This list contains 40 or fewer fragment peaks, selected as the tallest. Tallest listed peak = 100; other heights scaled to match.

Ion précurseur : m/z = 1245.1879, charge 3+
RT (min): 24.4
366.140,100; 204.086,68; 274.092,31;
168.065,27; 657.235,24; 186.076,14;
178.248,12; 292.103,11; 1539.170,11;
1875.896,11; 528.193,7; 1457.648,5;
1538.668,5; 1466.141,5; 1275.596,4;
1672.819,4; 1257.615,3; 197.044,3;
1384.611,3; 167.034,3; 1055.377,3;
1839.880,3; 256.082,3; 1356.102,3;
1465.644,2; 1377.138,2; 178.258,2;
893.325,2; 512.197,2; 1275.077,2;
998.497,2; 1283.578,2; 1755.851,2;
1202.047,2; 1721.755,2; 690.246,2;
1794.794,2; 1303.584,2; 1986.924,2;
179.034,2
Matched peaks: nothing assigned
Candidate sequences: none found

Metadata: The biological material was derived from Homo sapiens. Conditions of this sample: material: blood plasma IgG; clinical group: healthy control. Proteins were cut into peptides with trypsin. Which instrument and fragmentation? Orbitrap Fusion Lumos and HCD.